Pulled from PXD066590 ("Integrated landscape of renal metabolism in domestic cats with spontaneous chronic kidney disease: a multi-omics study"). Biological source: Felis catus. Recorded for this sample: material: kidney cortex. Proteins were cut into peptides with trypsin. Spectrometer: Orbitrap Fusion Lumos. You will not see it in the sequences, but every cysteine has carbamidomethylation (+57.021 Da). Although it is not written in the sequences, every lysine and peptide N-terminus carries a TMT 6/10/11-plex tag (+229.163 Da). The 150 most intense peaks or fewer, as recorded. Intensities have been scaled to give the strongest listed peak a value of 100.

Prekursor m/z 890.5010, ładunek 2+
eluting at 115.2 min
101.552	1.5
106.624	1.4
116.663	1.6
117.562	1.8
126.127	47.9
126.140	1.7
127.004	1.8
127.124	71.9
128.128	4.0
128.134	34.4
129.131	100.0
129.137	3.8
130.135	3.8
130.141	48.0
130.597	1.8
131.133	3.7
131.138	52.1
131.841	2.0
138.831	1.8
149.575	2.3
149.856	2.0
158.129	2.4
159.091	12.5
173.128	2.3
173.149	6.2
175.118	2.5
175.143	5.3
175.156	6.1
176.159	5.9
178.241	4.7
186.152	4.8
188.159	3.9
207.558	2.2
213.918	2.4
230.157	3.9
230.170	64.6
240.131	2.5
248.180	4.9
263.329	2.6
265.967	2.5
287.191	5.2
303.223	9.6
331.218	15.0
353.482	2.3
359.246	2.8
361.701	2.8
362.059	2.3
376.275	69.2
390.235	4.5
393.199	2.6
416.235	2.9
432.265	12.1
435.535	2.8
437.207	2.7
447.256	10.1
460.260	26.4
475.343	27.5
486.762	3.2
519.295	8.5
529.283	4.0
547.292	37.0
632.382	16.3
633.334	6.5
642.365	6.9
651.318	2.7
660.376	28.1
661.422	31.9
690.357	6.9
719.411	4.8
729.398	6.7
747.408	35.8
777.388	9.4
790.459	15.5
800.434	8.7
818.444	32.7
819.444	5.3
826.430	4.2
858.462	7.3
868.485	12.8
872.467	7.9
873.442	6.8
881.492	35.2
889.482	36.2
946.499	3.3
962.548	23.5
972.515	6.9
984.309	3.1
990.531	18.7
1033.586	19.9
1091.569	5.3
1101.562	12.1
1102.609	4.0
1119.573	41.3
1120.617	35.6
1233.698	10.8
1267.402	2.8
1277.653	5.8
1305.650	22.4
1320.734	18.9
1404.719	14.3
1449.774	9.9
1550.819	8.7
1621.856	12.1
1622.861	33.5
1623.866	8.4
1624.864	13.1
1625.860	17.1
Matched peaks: 376.275 = y1 +K, 475.343 = y2 +V, 661.422 = y3 +W, 790.459 = y4 +E, 962.548 = y6 +AT, 1033.586 = y7 +A, 1120.617 = y8 +S, 1233.698 = y9 +I, 1320.734 = y10 +S, 1449.774 = y11 +E, 331.218 = b1 +T, 460.260 = b2 +E, 547.292 = b3 +S, 660.376 = b4 +I, 747.408 = b5 +S, 818.444 = b6 +A, 990.531 = b8 +AT, 1119.573 = b9 +E, 1305.650 = b10 +W, 1404.719 = b11 +V, 359.246 = y1-NH3, 1102.609 = y8-H2O, 529.283 = b3-H2O, 642.365 = b4-H2O, 729.398 = b5-H2O, 800.434 = b6-H2O, 972.515 = b8-H2O, 1101.562 = b9-H2O, 303.223 = a1, 432.265 = a2, 519.295 = a3, 632.382 = a4, 719.411 = a5, 1091.569 = a9, 1277.653 = a10, 881.492 = prec-H2O 2+, 159.091 = immonium W, 230.170 = tag ion, 126.127 = reporter ion, 127.124 = reporter ion, 128.128 = reporter ion, 128.134 = reporter ion, 129.131 = reporter ion, 129.137 = reporter ion, 130.135 = reporter ion, 130.141 = reporter ion, 131.133 = reporter ion, 131.138 = reporter ion, 819.444 = b6 M+1
Suggested sequence: TESISAATEWVK
Est. probability: 0.99
Modified residues: only the fixed ones
Chemical formula: C74[13C]8H132N16[15N]2O25
Precursor mass error: +3.1 ppm
Matched intensity: 78%
Backbone bonds with an ion: 10 of 11
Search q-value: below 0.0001
Residues the ladder does not order: A7-T8